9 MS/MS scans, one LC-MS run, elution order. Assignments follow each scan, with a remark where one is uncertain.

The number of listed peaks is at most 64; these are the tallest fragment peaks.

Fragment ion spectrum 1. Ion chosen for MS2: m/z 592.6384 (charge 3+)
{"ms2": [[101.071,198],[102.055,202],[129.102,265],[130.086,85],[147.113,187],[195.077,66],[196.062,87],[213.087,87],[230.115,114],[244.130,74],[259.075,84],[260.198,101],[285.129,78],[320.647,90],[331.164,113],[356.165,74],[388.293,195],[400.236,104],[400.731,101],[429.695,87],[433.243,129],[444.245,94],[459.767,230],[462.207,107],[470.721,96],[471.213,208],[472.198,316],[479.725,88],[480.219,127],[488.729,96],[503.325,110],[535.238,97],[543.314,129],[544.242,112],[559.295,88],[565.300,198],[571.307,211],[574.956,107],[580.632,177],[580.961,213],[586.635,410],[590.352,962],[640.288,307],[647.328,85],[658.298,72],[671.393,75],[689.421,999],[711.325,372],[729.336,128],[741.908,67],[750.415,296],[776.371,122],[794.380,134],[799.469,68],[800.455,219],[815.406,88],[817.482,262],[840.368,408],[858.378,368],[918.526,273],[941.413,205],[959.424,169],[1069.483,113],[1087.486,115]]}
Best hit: EM(ox)GRPAAETQVSDKIK [0.99]
Share of listed intensity explained: 84% | Taxon: Methanococcus maripaludis
What each peak is:
immonium Q	101.07
a(1)	102.06
y(1)-18	129.10
y(1)-17	130.09
y(1)	147.11
b(2)-64	213.09
TQ internal	230.12
DK internal	244.13
b(2)-18	259.08
y(2)	260.20
b(5)-18^2	285.13
b(6)-18^2	320.65
SDK internal	331.16
b(7)-18^2	356.17
y(3)	388.29
y(7)-18^2	400.24
y(7)-17^2	400.73
b(8)^2	429.70
SDKI internal	444.25
y(8)^2	459.77
b(9)-18^2	471.21
b(4)-18	472.20
b(9)^2	480.22
y(4)	503.33
b(10)-18^2	535.24
b(10)^2	544.24
parent-64^3	571.31
parent-18^3	586.64
y(5)	590.35
b(6)-18	640.29
b(6)	658.30
y(6)	689.42
b(7)-18	711.33
b(7)	729.34
y(14)-17^2	741.91
y(14)^2	750.42
b(8)-64	794.38
y(7)-18	799.47
y(7)-17	800.46
b(15)^2	815.41
y(7)	817.48
b(8)-18	840.37
b(8)	858.38
y(8)	918.53
b(9)-18	941.41
b(9)	959.42
b(10)-18	1069.48
b(10)	1087.49

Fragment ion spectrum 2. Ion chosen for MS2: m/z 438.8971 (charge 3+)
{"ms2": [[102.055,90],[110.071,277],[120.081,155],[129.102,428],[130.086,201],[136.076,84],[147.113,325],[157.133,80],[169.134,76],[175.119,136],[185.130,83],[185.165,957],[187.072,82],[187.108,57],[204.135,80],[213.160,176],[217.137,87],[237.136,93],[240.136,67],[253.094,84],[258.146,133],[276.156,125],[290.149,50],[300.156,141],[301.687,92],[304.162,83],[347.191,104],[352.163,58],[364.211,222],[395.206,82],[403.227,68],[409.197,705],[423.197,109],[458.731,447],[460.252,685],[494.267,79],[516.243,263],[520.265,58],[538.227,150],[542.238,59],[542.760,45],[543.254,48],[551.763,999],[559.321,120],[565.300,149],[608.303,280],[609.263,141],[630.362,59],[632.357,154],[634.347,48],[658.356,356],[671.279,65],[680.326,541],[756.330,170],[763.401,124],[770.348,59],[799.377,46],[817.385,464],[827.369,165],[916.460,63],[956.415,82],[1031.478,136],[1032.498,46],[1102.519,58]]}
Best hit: VIADVHDAFAEK [0.99]
Share of listed intensity explained: 69% | Taxon: Methanococcus maripaludis
What each peak is:
immonium E	102.06
immonium H	110.07
immonium F	120.08
y(1)-18	129.10
y(1)-17	130.09
y(1)	147.11
IA-28 internal	157.13
IA internal	185.13
a(2)	185.17
AD internal	187.07
b(2)	213.16
VH internal	237.14
HD internal	253.09
y(2)-18	258.15
y(2)	276.16
AFA internal	290.15
IAD internal	300.16
y(3)	347.19
DVH internal	352.16
y(7)^2	409.20
ADVH internal	423.20
y(8)^2	458.73
y(4)	494.27
y(9)^2	516.24
b(10)^2	520.27
y(10)-18^2	542.76
y(10)-17^2	543.25
y(10)^2	551.76
y(5)	565.30
y(11)^2	608.30
y(6)	680.33
y(7)-18	799.38
y(7)	817.39
y(8)	916.46
y(9)	1031.48
y(10)	1102.52

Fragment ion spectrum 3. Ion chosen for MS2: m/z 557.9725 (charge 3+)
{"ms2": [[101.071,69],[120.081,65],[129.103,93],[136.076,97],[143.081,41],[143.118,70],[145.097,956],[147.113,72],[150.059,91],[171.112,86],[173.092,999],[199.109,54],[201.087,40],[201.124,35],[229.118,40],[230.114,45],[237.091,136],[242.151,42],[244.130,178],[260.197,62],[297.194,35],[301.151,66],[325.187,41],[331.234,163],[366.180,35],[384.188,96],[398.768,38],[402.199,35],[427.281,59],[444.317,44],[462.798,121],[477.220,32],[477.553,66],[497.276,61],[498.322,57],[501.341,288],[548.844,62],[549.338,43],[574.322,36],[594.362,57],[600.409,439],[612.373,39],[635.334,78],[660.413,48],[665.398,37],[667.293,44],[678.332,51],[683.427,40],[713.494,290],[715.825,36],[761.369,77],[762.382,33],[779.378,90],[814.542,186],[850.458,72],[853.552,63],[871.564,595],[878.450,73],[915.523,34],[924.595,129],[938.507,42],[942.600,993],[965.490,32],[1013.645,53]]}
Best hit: KFSIALYDVSSSNLK [0.90]
Share of listed intensity explained: 7% | Taxon: Methanococcus maripaludis
What each peak is:
immonium F	120.08
y(1)-18	129.10
immonium Y	136.08
y(1)	147.11
y(2)	260.20
y(6)	635.33
b(6)	660.41
b(8)	938.51

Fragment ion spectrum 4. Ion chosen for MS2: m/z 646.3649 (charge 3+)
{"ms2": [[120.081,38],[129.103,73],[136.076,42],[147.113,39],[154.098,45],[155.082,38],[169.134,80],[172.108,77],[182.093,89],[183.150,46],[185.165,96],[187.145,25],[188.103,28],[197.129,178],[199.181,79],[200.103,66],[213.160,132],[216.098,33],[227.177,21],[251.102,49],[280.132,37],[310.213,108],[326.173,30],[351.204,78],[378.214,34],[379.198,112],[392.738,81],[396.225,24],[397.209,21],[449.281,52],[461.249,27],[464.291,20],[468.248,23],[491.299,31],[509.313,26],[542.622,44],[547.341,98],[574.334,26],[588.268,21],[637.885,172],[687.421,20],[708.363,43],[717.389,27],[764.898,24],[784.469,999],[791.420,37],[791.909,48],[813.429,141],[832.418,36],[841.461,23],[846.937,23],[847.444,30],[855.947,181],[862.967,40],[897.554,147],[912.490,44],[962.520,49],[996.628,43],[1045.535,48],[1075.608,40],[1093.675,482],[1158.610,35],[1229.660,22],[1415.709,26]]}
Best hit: IVVPIDAALNVDGERVEK [0.99]
Share of listed intensity explained: 18% | Taxon: Methanococcus maripaludis
What each peak is:
y(1)-18	129.10
y(1)	147.11
a(2)	185.17
b(2)	213.16
y(15)^3	542.62
y(13)^2	708.36
y(6)	717.39
y(14)^2	764.90
y(15)^2	813.43
y(7)	832.42
y(16)^2	862.97
y(17)^2	912.49
y(9)	1045.54
y(10)	1158.61
y(11)	1229.66
y(13)	1415.71
Likely co-fragmented peptide: QAPVIPLITGQR, 2+, precursor 646.89. Ions: b(2) 200.10, b(4) 396.23, y(4) 461.25, y(5) 574.33, y(7) 784.47, y(8) 897.55, y(9) 996.63, y(10) 1093.68

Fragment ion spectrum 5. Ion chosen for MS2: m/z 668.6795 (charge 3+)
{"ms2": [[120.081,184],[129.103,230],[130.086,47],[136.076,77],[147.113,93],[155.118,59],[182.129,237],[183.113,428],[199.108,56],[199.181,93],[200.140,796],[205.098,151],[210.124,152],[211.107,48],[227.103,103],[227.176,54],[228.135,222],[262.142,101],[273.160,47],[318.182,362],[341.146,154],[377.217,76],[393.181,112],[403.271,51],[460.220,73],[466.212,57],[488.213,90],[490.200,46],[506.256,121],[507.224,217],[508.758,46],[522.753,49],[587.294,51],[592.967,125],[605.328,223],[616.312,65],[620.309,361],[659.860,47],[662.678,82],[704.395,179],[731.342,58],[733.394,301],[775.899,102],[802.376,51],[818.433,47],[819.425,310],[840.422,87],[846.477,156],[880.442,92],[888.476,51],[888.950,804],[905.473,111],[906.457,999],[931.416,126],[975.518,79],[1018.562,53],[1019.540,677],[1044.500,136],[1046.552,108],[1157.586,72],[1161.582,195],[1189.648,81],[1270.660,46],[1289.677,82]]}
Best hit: QVPENFKDAEIILNMDK [0.50] / QVPENFKDAELILNMDK [0.50]
What each peak is (top candidate):
immonium F	120.08
y(1)-18	129.10
y(1)-17	130.09
y(1)	147.11
PE-28 internal	199.11
II-28 internal	199.18
a(2)	200.14
b(2)-18	210.12
b(2)-17	211.11
PE internal	227.10
II internal	227.18
b(2)	228.14
y(2)	262.14
PEN internal	341.15
y(3)	393.18
PENF internal	488.21
y(4)-17	490.20
y(4)	507.22
y(15)^3	592.97
PENFK internal	616.31
y(5)	620.31
parent-18^3	662.68
PENFKD internal	731.34
y(6)	733.39
y(13)^2	775.90
y(14)^2	840.42
y(7)	846.48
y(15)-17^2	880.44
y(15)^2	888.95
y(8)	975.52
y(9)	1046.55
y(10)	1161.58
y(11)	1289.68

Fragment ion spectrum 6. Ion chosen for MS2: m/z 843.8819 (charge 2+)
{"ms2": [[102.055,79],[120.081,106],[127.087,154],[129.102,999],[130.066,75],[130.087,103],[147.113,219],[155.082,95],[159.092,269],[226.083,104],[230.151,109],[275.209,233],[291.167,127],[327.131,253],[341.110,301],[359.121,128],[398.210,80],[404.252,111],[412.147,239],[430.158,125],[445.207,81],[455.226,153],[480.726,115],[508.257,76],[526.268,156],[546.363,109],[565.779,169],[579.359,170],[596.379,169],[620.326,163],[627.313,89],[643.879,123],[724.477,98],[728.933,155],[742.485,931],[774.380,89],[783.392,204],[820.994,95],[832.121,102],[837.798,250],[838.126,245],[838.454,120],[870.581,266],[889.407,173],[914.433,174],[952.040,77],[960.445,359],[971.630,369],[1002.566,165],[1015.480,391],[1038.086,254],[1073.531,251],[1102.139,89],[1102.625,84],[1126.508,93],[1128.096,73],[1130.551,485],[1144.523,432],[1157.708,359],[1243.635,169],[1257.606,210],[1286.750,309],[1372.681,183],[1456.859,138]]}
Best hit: ENDALETMYSEIGSK [0.99]
Share of listed intensity explained: 33% | Taxon: Methanococcus maripaludis
What each peak is:
a(1)	102.06
y(1)-18	129.10
y(1)-17	130.09
y(1)	147.11
b(2)-18	226.08
y(3)	291.17
b(3)-18	341.11
b(3)	359.12
y(4)	404.25
b(4)-18	412.15
b(4)	430.16
y(6)	620.33
y(7)	783.39
y(8)	914.43
y(9)	1015.48
y(10)-18	1126.51
y(10)	1144.52
y(11)	1257.61

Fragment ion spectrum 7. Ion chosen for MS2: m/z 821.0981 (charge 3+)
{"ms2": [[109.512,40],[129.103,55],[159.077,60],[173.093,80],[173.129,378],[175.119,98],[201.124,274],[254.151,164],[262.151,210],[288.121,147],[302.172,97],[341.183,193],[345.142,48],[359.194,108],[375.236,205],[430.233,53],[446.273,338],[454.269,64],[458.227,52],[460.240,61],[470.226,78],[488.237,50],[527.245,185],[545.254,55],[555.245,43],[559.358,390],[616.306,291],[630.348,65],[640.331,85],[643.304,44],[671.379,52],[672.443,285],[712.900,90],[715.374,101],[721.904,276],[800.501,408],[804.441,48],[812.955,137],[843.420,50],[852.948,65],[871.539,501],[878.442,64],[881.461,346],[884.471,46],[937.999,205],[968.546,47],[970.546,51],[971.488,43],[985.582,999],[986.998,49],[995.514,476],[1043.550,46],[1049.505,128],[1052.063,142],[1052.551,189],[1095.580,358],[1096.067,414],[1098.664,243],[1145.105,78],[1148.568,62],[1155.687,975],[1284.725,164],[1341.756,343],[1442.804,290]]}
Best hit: ATVSIDIGGRPFVVGNYVPNTER [0.99]
Share of listed intensity explained: 28% | Taxon: Methanococcus maripaludis
What each peak is:
b(2)	173.09
y(1)	175.12
b(3)-18	254.15
b(4)-18	341.18
NTE internal	345.14
b(4)	359.19
b(5)-18	454.27
y(8)-17^2	488.24
y(5)	616.31
y(6)	715.37
y(15)^2	852.95
y(7)	878.44
y(16)^2	881.46
y(17)^2	938.00
b(10)	970.55
y(18)-17^2	987.00
y(18)^2	995.51
y(19)-17^2	1043.55
y(9)	1049.51
y(19)^2	1052.06
y(20)^2	1095.58
y(21)^2	1145.11
y(10)	1148.57
Likely co-fragmented peptide: SITGEGLNAQILALSR, 2+, precursor 821.96. Ions: b(2) 201.12, y(2) 262.15, b(3) 302.17, y(3) 375.24, y(4) 446.27, y(5) 559.36, y(6) 672.44, y(7) 800.50, b(9) 843.42, y(8) 871.54, b(10) 971.49, y(9) 985.58, y(10) 1098.66, y(11) 1155.69, y(12) 1284.73, y(13) 1341.76, y(14) 1442.80

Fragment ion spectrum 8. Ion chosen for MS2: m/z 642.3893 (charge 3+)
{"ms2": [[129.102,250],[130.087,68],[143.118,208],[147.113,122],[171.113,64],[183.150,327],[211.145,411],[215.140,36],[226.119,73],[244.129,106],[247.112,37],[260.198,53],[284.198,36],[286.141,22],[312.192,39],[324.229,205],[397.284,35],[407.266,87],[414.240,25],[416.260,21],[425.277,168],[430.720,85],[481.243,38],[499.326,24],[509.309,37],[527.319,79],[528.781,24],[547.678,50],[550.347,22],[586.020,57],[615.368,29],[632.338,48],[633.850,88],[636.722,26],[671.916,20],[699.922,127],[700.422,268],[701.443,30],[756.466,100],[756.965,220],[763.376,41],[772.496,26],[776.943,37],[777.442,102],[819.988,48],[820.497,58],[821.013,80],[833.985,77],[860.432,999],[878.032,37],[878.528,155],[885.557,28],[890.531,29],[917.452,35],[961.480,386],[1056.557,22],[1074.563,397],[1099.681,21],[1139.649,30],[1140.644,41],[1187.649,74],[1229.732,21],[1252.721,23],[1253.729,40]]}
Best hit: GIDKLGIETIIRENLLK [0.99]
Share of listed intensity explained: 21%
What each peak is:
y(1)-18	129.10
y(1)-17	130.09
a(2)	143.12
y(1)	147.11
b(2)	171.11
y(2)	260.20
b(3)	286.14
b(4)	414.24
a(5)	499.33
b(5)-18	509.31
b(5)	527.32
y(9)^2	550.35
parent-17^3	636.72
y(12)^2	699.92
y(13)^2	756.47
b(14)^2	776.94
y(15)^2	878.03
y(7)	885.56
y(9)	1099.68

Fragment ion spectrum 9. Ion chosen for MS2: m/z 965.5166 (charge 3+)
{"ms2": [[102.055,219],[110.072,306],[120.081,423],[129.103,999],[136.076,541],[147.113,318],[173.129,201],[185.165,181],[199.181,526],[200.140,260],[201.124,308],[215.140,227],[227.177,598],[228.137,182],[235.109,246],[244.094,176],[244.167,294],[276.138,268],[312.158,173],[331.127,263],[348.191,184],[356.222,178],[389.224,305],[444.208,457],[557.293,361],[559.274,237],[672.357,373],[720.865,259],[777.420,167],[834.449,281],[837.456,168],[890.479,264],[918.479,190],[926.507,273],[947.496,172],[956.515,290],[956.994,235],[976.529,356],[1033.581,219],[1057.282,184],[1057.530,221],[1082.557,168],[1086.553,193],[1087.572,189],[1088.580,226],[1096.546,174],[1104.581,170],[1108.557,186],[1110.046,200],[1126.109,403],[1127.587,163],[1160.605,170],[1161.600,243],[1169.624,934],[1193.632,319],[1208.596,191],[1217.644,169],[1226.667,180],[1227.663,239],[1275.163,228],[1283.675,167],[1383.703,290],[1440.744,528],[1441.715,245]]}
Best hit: ISENISGEITAIILGPNHTGLGSGIATMK [0.75] / ISENISGEITAIIIGPNHTGLGSGIATMK [0.15]
What each peak is (top candidate):
immonium E	102.06
immonium H	110.07
y(1)-18	129.10
y(1)	147.11
a(2)	173.13
b(2)	201.12
b(3)-18	312.16
SEN internal	331.13
b(4)	444.21
b(5)	557.29
y(15)^2	720.87
y(16)^2	777.42
y(20)^2	976.53
y(22)-18^2	1088.58
y(23)^2	1126.11
y(24)-18^2	1160.61
y(24)^2	1169.62
y(25)-17^2	1217.64
y(14)	1383.70
y(15)	1440.74

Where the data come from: The study covers Nitratidesulfovibrio vulgaris str. Hildenborough and Methanococcus maripaludis S2. The sample: treatment: monoculture; material: whole cells; medium: CCMA medium, anaerobic, 37 °C; time: stationary phase. Digestion protease: trypsin. The instrument was Orbitrap Exploris 480, and the fragmentation method was HCD.